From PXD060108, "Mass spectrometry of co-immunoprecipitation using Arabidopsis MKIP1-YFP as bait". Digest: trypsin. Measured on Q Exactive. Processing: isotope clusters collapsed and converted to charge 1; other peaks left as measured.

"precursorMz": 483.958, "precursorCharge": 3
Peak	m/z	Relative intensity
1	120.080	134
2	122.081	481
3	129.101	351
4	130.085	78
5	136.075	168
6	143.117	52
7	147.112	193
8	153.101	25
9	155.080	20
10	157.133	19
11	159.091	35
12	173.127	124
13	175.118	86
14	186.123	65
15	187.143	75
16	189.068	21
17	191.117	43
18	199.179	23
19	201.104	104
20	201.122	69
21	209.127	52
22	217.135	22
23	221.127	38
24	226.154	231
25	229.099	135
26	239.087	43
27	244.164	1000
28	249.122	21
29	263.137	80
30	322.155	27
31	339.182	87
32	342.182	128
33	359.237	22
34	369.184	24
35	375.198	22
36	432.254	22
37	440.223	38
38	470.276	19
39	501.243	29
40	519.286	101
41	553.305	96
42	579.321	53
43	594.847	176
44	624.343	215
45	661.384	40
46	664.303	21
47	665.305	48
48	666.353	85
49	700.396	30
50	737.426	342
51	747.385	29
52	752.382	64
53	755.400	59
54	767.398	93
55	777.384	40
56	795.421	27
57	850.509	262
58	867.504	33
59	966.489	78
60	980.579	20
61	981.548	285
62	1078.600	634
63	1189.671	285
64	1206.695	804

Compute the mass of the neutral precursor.
(m/z − 1.00728) × 3 = 1448.852 Da.

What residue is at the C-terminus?
It is lysine (K).

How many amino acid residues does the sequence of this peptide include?
13 amino acid residues.

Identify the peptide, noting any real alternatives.
- KPMILALARPDPK - confident

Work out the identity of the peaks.
129.10 y1-H2O; 130.09 y1-NH3; 147.11 y1; 209.13 b2-NH3; 226.15 b2; 244.16 y2; 339.18 b3-H2O; 342.18 PMI internal; 369.18 RPD internal; 440.22 ARPD internal; 470.28 b4; 594.85 b11-H2O^2+; 661.38 y12^2+; 666.35 y6-NH3; 867.50 y8; 980.58 y9; 1189.67 b11-NH3; 1206.70 b11

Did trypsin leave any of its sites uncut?
Zero missed sites.